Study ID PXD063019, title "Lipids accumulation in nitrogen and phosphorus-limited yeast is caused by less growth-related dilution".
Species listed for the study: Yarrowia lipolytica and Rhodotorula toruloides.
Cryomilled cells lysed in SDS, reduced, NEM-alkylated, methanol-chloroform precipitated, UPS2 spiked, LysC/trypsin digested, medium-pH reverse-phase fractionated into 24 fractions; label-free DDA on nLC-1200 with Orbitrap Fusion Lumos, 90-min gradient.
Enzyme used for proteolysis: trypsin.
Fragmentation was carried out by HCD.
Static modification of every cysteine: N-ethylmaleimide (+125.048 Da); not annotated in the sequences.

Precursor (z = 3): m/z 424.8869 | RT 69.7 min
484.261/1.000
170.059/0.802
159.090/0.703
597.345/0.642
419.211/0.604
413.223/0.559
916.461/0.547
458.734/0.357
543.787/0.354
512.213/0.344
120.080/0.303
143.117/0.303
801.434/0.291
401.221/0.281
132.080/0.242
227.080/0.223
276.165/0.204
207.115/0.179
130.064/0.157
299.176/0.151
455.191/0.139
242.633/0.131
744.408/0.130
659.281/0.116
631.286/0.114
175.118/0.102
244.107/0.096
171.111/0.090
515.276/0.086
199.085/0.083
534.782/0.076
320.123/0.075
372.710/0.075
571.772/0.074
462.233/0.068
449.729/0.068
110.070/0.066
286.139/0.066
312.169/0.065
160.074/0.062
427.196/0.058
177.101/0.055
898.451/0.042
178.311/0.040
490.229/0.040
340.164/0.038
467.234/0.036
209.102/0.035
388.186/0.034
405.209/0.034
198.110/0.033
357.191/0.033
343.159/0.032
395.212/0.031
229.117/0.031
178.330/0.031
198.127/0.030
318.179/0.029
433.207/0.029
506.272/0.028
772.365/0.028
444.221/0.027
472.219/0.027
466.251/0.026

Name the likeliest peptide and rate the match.
WGLDGFLAHTR
Certainty: confident

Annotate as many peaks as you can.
{"110.070": "imm(H)", "120.080": "imm(F)", "143.117": "GL-CO internal", "159.090": "imm(W)", "171.111": "GL internal", "175.118": "y1", "198.110": "y3-H2O²⁺", "207.115": "y3²⁺", "209.102": "AH internal", "229.117": "LD internal", "242.633": "y4²⁺", "244.107": "b2", "276.165": "y2", "286.139": "GLD internal", "299.176": "y5²⁺", "318.179": "GFL internal", "320.123": "DGF internal", "343.159": "GLDG internal", "357.191": "b3", "372.710": "y6²⁺", "395.212": "y3-H2O", "401.221": "y7²⁺", "413.223": "y3", "419.211": "parent-NH3³⁺", "433.207": "LDGF internal", "444.221": "a4", "449.729": "y8-H2O²⁺", "458.734": "y8²⁺", "466.251": "y4-H2O", "467.234": "y4-NH3", "472.219": "b4", "484.261": "y4", "506.272": "y9-H2O²⁺", "515.276": "y9²⁺", "534.782": "y10-H2O²⁺", "543.787": "y10²⁺", "597.345": "y5", "744.408": "y6", "801.434": "y7", "898.451": "y8-H2O", "916.461": "y8"}

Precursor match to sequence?
Calculated m/z 424.8876 implies an error of -1.8 ppm.

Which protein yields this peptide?
Kynurenine/2-aminoadipate aminotransferase (Rt10032_c01g0112, A0A511K7W1, Rhodotorula toruloides), residues 318 to 328 (other genes whose proteins hold it: 2).

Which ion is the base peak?
The ion y4 gives the peak at m/z 484.261; it corresponds to the last 4 residues (AHTR), charge 1+.

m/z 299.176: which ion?
The peak at m/z 299.176 is the ion y5²⁺, which here means the last 5 residues (LAHTR), charge 2+.